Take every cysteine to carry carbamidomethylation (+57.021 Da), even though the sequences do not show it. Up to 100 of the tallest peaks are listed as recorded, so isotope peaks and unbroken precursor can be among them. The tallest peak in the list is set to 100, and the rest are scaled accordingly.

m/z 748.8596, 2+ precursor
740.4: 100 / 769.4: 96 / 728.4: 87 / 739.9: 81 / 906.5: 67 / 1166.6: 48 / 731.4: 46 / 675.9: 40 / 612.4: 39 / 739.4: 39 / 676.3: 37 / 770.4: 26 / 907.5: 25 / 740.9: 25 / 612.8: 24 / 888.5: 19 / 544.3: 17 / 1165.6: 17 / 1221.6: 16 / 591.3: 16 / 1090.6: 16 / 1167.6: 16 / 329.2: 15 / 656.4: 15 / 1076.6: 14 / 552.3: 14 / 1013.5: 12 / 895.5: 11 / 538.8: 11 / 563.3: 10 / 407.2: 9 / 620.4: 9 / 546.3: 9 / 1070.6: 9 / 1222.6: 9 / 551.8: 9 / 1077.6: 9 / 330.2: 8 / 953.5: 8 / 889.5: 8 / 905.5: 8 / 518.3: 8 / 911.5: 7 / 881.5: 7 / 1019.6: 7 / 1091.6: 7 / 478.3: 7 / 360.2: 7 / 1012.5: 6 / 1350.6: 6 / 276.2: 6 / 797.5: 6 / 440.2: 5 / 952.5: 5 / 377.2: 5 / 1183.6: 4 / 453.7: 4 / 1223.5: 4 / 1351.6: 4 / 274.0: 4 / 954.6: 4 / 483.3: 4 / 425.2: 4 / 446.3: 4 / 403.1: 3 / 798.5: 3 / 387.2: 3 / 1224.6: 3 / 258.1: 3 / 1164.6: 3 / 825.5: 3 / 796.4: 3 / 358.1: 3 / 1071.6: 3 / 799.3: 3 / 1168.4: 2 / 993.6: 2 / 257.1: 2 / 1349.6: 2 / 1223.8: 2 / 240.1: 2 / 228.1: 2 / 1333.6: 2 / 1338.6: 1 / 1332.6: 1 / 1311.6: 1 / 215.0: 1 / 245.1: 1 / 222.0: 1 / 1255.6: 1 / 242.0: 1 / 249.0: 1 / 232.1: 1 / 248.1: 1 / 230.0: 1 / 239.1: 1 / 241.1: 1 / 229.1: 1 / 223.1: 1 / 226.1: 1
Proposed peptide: WSFGIHPQHMQ(deam)K, 0.99
Molecular formula: C69H97N19O17S
Calculated mass: 1495.7031 Da
Backbone bonds with an ion: 10 of 11
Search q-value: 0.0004
Neutral mass: 1495.705 Da
Labelled peaks: 276.2 is y_2 | 407.2 is y_3 | 544.3 is y_4 | 769.4 is y_6 | 906.5 is y_7 | 453.7 is y_7^2 | 1019.6 is y_8 | 1076.6 is y_9 | 538.8 is y_9^2 | 612.4 is y_10^2 | 274.0 is b_2 | 478.3 is b_4 | 591.3 is b_5 | 728.4 is b_6 | 825.5 is b_7 | 953.5 is b_8 | 1090.6 is b_9 | 1221.6 is b_10 | 1350.6 is b_11 | 675.9 is b_11^2 | 258.1 is y_2-H2O | 888.5 is y_7-H2O | 257.1 is b_2-NH3 | 403.1 is b_3-H2O | 1333.6 is b_11-NH3 | 563.3 is a_5 | 797.5 is a_7 | 739.9 is precursor-H2O^2 | 770.4 is y_6+i | 907.5 is y_7+i | 954.6 is b_8+i | 1077.6 is y_9+i | 1091.6 is b_9+i | 1222.6 is b_10+i | 1351.6 is b_11+i

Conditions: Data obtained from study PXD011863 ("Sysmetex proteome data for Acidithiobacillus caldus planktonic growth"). Species of origin: Acidithiobacillus caldus. Experimental condition: material: planktonic cells. Digestion was done with trypsin. Instrument used: LTQ Orbitrap Elite. MS2 resolution: low (0.5 m/z tolerance).